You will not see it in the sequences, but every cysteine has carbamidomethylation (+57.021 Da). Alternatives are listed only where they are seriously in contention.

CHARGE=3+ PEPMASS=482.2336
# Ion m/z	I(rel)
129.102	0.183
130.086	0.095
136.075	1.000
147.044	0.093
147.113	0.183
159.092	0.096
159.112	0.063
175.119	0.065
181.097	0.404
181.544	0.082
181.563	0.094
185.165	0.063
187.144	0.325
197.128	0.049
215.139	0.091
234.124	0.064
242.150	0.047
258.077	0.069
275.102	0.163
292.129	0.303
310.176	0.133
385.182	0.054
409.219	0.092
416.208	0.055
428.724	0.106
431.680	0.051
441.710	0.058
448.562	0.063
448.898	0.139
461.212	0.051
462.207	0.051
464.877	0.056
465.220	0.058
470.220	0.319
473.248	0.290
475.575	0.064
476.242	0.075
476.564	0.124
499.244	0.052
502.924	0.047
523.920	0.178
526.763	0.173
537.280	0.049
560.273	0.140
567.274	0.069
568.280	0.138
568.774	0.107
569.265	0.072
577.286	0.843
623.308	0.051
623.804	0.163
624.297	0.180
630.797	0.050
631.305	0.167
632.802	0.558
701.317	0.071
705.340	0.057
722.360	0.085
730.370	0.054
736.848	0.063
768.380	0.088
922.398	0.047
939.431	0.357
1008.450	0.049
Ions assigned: 147.113 -> y1 +K | 310.176 -> y2 +Y | 560.273 -> y4 +SY | 631.305 -> y5 +A | 441.710 -> y7^2+ +NH | 939.431 -> y8 +G | 470.220 -> y8^2+ | 526.763 -> y9^2+ +I | 577.286 -> y10^2+ +T | 292.129 -> b2 +YQ | 129.102 -> y1-H2O | 130.086 -> y1-NH3 | 922.398 -> y8-NH3 | 461.212 -> y8-H2O^2+ | 568.280 -> y10-H2O^2+ | 568.774 -> y10-NH3^2+ | 632.802 -> y11-NH3^2+ | 275.102 -> b2-NH3 | 476.564 -> prec-NH3^3+ | 187.144 -> int TI-CO | 197.128 -> int TI-H2O | 215.139 -> int TI | 136.075 -> immonium Y
Match: YQTIGNHASYYK
How sure: near certain, 99%
PTMs: none
Chemical formula: C66H93N17O20
Calculated mass: 1443.6783 Da
Mass error: +0.5 ppm
Matched intensity: 60%
Species: Mus musculus

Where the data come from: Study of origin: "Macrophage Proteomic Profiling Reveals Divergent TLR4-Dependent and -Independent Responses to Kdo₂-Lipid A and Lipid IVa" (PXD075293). Species sampled: Mus musculus. Sample details: strain: immortalized bone-marrow-derived macrophages (iBMDM); material: cells; genotype: wild type; treatment: Pam3CSK4 priming then transfected Kdo2-lipid A (double stimulation); time: 6 h priming then 24 h transfection. Digestion of the proteins employed trypsin. Acquisition: HCD on LTQ Orbitrap Elite.